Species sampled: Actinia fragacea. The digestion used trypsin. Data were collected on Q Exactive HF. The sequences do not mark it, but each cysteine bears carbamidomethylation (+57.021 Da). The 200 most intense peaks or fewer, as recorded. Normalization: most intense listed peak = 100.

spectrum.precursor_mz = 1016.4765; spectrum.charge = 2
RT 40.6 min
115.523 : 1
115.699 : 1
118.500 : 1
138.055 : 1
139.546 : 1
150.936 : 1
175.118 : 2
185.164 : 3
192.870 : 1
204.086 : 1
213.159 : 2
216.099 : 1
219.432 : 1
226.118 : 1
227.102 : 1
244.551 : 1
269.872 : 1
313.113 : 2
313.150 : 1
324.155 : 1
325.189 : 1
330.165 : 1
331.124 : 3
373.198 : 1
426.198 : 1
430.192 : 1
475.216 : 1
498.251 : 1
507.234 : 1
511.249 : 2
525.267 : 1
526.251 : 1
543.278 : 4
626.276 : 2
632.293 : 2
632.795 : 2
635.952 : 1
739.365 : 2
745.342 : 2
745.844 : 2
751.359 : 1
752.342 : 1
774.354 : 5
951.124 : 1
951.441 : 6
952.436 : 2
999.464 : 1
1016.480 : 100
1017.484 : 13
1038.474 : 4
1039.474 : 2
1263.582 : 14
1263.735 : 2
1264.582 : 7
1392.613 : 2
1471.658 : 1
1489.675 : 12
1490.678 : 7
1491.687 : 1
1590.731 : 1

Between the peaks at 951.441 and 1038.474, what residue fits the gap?
A difference of 87.033 is observed; it matches serine (S), residue mass 87.032.

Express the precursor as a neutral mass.
2030.938 Da, found by subtracting 1.00728 from the m/z and multiplying the difference by 2.

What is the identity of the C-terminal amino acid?
Lysine (K).

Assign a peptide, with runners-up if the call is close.
LVDNTPEPQSPDIDGGYSK - high

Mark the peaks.
- y5, 511.249
- y6 +D, 626.276
- y7 +I, 739.365
- y9 +PD, 951.441
- y10 +S, 1038.474
- y12 +PQ, 1263.582
- y12^2+, 632.293
- y13 +E, 1392.613
- y14 +P, 1489.675
- y14^2+, 745.342
- y15 +T, 1590.731
- b2 +LV, 213.159
- b5 +DNT, 543.278
- y14-H2O, 1471.658
- b5-H2O, 525.267
- b5-NH3, 526.251
- b7-H2O, 751.359
- b7-NH3, 752.342
- a2, 185.164
- parent^2+, 1016.480
- NT internal, 216.099
- PQ internal, 226.118
- PE internal, 227.102
- DNT-H2O internal, 313.113
- NTP internal, 313.150
- PEP internal, 324.155
- DNT internal, 331.124
- VDNT internal, 430.192
- y12^2+ 13C, 632.795
- y14^2+ 13C, 745.844
- y10 13C, 1039.474
- y12 13C, 1264.582
- y14 13C, 1490.678
- y14 13C2, 1491.687

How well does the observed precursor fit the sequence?
theoretical_mz=1016.4789; error=-2.4 ppm.

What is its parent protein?
Coadhesin-like (LOC116295811, A0A6P8I3W4, Actinia tenebrosa), residues 154 to 172.

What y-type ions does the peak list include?
y5, y6, y7, y9, y10, y12, y13, y14 and y15.

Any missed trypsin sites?
There are none.